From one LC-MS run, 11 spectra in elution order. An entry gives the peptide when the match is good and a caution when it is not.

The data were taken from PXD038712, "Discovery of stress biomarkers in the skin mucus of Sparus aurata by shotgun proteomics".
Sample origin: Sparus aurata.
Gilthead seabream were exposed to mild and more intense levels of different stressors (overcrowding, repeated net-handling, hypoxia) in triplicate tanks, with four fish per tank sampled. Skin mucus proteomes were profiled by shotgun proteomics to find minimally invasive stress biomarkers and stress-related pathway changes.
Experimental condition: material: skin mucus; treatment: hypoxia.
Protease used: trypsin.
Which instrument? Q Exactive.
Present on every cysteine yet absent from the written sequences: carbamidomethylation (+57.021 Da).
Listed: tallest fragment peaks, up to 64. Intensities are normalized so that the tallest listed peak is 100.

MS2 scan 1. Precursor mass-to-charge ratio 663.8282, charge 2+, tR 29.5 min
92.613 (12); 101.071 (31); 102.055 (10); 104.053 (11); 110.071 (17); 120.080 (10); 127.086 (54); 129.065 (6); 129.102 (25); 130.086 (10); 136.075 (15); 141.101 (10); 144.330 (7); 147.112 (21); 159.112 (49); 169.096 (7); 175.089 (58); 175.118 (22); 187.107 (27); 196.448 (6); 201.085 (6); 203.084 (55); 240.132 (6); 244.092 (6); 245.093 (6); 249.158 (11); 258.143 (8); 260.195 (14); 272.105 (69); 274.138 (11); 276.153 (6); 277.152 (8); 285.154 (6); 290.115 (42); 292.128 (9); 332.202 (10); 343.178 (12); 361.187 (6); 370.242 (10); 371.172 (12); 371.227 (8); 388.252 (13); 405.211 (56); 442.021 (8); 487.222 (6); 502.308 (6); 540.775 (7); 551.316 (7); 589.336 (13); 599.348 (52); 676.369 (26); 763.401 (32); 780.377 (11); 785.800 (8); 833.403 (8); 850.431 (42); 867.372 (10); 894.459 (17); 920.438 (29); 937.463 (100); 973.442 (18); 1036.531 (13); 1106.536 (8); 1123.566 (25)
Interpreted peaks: no ion series assigned
Putative IDs: no reliable match
Precursor neutral mass: 1325.642 Da

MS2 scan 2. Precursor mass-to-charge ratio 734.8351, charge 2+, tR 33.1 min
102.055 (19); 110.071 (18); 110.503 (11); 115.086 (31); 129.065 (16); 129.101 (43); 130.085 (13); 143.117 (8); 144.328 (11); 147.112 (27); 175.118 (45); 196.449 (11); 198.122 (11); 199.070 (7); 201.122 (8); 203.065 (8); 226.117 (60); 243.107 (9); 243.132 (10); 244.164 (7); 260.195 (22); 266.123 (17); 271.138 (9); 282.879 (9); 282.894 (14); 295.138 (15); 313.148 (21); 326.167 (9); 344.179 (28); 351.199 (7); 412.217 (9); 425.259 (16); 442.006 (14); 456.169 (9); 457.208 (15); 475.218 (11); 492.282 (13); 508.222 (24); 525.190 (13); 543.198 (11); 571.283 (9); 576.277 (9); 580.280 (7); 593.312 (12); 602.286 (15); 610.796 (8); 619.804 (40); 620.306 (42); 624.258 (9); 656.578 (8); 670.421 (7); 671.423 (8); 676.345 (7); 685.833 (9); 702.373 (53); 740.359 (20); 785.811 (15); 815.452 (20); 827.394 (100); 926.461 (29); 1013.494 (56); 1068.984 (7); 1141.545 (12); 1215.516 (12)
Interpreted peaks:
175.118	y1
425.259	y3
740.359	y6
827.394	y7
926.461	y8
1013.494	y9
1141.545	y10
571.283	y10(2+)
619.804	y11(2+)
456.169	b4
543.198	b5
610.796	y11-18(2+)
525.190	b5-18
624.258	b6-18
203.065	a2
295.138	int. PQS-18
313.148	int. PQS
412.217	int. PQSV
102.055	imm E
110.071	imm H
620.306	y11(2+) isotope
Putative IDs:
* DDPQSVSAEDLHR: 99%
Modified residues: none | Calculated monoisotopic mass: 1467.6590 Da | Precursor mass error: -2.3 ppm | Backbone bonds with an ion: 8 of 12 | Precursor neutral mass: 1467.656 Da | Order taken from the database: A8-D10, L11-H12

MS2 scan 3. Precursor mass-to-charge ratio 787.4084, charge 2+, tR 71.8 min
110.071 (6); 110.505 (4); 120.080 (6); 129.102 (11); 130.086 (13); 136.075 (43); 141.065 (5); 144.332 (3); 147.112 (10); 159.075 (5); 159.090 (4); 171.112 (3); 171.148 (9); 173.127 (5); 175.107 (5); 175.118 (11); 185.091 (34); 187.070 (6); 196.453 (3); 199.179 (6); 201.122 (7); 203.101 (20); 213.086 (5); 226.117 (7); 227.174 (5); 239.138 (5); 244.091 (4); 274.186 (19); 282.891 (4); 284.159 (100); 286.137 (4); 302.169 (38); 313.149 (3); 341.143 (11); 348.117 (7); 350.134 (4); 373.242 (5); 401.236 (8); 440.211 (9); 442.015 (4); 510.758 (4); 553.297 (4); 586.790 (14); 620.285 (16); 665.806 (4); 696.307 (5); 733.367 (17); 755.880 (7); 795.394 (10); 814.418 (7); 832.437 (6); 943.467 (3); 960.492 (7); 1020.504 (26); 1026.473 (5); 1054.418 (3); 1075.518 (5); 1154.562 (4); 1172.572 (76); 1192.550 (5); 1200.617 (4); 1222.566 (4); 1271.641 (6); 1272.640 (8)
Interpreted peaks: no ion series assigned
Putative IDs: no reliable match
Precursor neutral mass: 1572.802 Da

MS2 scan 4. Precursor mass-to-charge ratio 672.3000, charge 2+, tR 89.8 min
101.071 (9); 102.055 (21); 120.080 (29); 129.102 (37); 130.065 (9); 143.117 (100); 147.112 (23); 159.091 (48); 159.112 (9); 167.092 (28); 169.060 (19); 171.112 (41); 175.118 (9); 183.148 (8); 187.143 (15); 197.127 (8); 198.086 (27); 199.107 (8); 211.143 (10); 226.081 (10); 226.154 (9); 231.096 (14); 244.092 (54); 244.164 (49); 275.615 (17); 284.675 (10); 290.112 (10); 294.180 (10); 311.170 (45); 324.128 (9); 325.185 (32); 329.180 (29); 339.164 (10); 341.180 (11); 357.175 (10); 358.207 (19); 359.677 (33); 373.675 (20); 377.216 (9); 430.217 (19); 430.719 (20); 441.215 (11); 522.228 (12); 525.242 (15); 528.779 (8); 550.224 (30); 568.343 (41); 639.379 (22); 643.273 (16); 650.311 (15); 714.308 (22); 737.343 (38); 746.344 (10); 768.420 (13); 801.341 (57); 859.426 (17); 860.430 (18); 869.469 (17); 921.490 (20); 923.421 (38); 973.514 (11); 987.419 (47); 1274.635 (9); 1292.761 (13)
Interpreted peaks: no ion series assigned
Putative IDs: unknown
Precursor neutral mass: 1342.585 Da

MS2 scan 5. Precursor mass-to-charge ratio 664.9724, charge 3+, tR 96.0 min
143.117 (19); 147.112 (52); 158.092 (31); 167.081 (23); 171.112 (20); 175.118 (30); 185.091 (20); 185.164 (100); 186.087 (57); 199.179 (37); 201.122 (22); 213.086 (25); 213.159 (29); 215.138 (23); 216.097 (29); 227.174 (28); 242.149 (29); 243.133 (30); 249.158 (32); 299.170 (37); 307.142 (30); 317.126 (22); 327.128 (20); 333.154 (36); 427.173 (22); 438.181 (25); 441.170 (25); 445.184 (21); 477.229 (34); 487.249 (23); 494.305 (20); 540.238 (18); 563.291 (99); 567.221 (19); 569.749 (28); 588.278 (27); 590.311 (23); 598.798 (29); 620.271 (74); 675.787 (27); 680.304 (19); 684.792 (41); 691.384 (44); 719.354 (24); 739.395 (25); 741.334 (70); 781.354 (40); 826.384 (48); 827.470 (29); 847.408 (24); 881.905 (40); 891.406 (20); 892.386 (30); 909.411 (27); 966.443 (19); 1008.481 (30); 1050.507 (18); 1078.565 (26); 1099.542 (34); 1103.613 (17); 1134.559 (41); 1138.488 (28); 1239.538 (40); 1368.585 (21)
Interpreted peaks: no ion series assigned
Putative IDs: no confident match
Precursor neutral mass: 1991.895 Da

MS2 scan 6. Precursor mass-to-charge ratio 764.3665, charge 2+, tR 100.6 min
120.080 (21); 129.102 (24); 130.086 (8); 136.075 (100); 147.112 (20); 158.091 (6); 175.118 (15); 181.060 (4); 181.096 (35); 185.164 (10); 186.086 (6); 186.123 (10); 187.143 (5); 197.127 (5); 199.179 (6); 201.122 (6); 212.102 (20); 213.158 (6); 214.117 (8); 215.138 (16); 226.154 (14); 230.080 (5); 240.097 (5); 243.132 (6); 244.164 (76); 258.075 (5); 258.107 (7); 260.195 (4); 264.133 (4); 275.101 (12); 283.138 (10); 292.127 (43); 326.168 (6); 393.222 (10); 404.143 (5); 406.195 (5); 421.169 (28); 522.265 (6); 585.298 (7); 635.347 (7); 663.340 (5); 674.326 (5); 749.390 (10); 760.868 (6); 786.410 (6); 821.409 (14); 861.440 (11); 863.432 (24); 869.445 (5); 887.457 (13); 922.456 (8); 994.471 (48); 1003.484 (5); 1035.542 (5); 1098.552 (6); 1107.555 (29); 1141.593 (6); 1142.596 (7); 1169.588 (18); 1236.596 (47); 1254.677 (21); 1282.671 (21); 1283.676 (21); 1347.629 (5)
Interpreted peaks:
175.118	y1
393.222	y3
522.265	y4
635.347	y5
749.390	y6
863.432	y7
994.471	y8
1107.555	y9
1236.596	y10
292.127	b2
421.169	b3
158.091	y1-17
1347.629	y11-17
275.101	b2-17
404.143	b3-17
264.133	a2
215.138	int. EI-28
240.097	int. QE-18
243.132	int. EI
258.107	int. QE
120.080	imm F
136.075	imm Y
Putative IDs:
* YQEIMNNLEFAR: 99%
Modified residues: none | Calculated monoisotopic mass: 1526.7188 Da | Precursor mass error: -0.2 ppm | Backbone bonds with an ion: 9 of 11 | Precursor neutral mass: 1526.718 Da | Order taken from the database: Y1-Q2, F10-A11

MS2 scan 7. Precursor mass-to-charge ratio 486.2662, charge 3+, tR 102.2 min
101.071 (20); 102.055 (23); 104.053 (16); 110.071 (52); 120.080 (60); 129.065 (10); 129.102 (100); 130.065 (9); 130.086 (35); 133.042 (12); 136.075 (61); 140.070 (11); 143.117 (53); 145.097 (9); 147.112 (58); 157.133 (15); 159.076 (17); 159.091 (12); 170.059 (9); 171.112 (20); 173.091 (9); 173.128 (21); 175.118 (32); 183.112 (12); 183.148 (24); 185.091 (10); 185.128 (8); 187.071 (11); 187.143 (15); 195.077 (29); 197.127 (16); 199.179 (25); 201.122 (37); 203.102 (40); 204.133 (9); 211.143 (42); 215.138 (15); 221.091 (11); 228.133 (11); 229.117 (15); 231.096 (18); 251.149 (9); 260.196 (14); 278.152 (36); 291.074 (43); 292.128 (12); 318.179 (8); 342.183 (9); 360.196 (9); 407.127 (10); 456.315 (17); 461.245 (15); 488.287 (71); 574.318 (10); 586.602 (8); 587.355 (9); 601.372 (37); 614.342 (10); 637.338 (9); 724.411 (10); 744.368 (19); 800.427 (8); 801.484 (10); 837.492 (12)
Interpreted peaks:
147.112	y1
204.133	y2
318.179	y4
129.102	y1-18
130.086	y1-17
102.055	imm E
Putative IDs:
* KPSIREANKDGGGK: 55%
* none of these: 45%
Precursor neutral mass: 1455.777 Da

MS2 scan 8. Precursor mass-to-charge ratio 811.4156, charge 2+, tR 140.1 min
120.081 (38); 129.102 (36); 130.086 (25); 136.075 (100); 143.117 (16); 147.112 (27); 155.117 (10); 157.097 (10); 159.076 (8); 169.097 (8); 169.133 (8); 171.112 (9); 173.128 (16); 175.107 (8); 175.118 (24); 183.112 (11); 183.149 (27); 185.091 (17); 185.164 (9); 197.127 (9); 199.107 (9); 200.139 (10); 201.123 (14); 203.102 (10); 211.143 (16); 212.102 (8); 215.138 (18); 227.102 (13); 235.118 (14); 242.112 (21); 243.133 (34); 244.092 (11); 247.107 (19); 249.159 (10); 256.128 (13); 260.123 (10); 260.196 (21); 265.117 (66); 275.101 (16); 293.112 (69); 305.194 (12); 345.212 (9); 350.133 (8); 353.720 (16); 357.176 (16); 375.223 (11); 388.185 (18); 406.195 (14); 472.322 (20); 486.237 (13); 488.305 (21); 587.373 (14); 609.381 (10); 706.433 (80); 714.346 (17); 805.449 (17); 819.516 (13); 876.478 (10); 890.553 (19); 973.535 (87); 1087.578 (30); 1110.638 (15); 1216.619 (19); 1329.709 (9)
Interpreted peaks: no ion series assigned
Putative IDs: unidentified
Precursor neutral mass: 1620.817 Da

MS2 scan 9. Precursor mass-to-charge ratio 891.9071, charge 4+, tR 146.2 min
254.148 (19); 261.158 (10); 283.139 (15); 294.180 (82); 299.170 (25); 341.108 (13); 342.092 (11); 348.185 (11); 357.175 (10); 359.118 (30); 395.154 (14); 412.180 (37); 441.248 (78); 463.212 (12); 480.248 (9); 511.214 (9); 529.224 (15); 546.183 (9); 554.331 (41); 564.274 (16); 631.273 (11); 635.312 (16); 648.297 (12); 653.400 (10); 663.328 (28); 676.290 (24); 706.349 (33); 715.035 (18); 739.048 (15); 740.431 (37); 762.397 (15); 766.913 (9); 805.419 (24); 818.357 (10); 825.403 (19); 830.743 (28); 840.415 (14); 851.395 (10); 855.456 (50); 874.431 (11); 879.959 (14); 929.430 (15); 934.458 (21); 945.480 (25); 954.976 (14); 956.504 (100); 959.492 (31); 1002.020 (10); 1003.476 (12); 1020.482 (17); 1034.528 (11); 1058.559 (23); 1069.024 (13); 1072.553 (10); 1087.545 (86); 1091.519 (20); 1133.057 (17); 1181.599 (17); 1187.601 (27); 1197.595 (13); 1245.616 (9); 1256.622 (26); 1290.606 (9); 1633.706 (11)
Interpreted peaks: no ion series assigned
Putative IDs: not identified
Precursor neutral mass: 3563.599 Da
A peptide near this m/z would explain some peaks: TLGTKPIAHIDHFTPEMLGTAELAEEVSLDGSGK (4+, m/z 891.95): y4 348.185, y5 463.212, y7 663.328, y8 762.397, y10 1020.482, y11 1091.519

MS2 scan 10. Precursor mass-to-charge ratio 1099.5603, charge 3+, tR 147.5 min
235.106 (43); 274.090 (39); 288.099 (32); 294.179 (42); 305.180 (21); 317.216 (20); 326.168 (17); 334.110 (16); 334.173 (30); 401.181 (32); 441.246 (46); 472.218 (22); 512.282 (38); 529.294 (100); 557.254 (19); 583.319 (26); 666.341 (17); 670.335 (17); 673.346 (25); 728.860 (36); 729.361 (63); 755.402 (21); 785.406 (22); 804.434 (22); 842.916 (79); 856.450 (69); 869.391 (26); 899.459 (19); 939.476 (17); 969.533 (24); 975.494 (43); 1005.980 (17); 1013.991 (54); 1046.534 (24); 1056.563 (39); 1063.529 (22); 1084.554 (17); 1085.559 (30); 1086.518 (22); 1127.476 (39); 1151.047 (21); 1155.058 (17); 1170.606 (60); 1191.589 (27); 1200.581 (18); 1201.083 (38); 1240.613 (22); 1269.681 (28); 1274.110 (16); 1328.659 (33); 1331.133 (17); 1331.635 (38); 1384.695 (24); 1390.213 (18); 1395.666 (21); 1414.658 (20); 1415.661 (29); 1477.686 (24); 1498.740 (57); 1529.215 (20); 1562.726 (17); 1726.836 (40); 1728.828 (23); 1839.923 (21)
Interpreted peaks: no ion series assigned
Putative IDs: unidentified
Precursor neutral mass: 3295.659 Da

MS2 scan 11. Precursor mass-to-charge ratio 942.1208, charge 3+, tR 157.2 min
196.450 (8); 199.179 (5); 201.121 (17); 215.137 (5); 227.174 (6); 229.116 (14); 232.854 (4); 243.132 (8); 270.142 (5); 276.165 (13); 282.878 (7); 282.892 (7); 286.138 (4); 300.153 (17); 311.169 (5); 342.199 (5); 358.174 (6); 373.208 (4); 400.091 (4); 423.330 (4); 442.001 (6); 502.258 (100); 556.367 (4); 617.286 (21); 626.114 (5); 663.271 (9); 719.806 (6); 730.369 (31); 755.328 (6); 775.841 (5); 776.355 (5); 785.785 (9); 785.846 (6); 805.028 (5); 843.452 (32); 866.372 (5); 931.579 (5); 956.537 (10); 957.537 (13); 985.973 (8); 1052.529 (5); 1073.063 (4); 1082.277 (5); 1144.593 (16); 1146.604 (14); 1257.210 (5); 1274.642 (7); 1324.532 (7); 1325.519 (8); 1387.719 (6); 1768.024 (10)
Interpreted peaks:
276.165	y2
502.258	y4
617.286	y5
730.369	y6
843.452	y7
956.537	y8
1144.593	y10
229.116	b2
1324.532	b12
358.174	b3-18
663.271	b6-18
201.121	a2
199.179	int. IL-28
215.137	int. LE-28
227.174	int. IL
243.132	int. LE
286.138	int. AVD
300.153	int. LEG
342.199	int. DIL
957.537	y8 isotope
Putative IDs:
* EVFSSMEDNAVDILEGMLLLDPETR at M+1: 90%
Modified residues: none | Calculated monoisotopic mass: 2822.3354 Da | Backbone bonds with an ion: 9 of 24 | Precursor neutral mass: 2823.341 Da (M+1 peak) | Order taken from the database: E1-V2, F3-D12, I13-E15, G16-M17, P22-E23, T24-R25